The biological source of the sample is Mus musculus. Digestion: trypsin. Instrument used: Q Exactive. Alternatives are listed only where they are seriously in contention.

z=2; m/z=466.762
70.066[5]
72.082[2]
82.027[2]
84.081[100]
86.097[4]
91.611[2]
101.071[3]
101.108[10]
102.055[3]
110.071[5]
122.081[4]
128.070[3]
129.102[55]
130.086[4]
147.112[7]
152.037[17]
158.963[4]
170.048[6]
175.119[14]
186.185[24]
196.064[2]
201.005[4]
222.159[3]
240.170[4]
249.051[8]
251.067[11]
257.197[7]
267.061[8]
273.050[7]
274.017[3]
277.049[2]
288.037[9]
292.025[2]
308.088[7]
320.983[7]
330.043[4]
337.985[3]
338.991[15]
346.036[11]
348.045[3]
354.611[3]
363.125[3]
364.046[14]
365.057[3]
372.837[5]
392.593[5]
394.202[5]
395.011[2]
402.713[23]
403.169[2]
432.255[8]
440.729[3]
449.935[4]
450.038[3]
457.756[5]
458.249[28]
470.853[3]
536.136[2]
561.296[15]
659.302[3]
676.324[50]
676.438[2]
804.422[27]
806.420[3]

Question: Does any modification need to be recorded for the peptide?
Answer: No.

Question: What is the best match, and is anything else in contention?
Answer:
1) KKDESVAR, near certain

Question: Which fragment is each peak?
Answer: 175.119 is y1; 432.255 is y4; 561.296 is y5; 676.324 is y6; 804.422 is y7; 402.713 is y7(2+); 257.197 is b2; 659.302 is y6-NH3; 394.202 is y7-NH3(2+); 240.170 is b2-NH3; 101.108 is a1; 457.756 is precursor-H2O(2+); 458.249 is precursor-NH3(2+); 72.082 is imm V; 84.081 is imm K-NH3; 102.055 is imm E

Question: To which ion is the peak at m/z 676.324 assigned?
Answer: Identity of m/z 676.324: y6 - the last 6 residues (DESVAR), charge 1+.

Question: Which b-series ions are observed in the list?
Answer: b2.

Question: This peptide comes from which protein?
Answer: Secretogranin-1 (Chgb, P16014), residues 208 to 215.